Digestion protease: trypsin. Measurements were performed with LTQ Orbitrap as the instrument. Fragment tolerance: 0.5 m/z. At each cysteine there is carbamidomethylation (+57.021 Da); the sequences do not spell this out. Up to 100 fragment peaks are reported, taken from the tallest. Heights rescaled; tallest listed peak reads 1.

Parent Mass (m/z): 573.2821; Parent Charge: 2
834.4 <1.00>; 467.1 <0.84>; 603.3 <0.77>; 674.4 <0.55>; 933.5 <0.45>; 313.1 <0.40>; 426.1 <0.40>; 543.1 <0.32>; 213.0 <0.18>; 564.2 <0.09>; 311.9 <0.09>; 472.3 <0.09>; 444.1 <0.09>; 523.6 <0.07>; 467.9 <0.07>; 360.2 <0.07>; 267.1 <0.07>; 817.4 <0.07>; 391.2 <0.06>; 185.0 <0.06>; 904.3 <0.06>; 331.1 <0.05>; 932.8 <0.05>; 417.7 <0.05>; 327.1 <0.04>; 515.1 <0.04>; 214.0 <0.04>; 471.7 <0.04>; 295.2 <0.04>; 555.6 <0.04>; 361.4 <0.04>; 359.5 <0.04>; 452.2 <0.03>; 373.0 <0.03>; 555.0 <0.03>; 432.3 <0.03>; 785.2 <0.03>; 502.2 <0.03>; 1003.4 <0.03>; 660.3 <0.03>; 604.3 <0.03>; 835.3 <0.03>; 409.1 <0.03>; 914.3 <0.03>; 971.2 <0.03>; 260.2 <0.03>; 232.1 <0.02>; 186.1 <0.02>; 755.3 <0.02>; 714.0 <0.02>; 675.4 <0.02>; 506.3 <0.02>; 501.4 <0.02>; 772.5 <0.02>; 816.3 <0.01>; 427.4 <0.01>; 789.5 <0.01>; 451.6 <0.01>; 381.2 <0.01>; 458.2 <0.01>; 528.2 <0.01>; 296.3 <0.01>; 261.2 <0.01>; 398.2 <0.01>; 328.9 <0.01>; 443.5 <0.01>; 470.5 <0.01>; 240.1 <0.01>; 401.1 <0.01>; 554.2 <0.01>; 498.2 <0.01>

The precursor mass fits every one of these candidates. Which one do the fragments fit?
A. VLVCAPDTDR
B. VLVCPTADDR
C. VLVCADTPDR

Best fit: A
Ion matches (b and y): 15 for A, 10 for B and 12 for C.

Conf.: 99%
Assigned peaks: y7 at 834.4, y8^2 at 467.1, y5 at 603.3, y6 at 674.4, y8 at 933.5, b5 at 543.1, b2 at 213.0, precursor-H2O^2 at 564.2, b3 at 311.9, b4 at 472.3, a4 at 444.1, y7-NH3 at 817.4, y3 at 391.2, y7^2 at 417.7, y5 isotope at 604.3, y7 isotope at 835.3, b7 at 755.3, y6 isotope at 675.4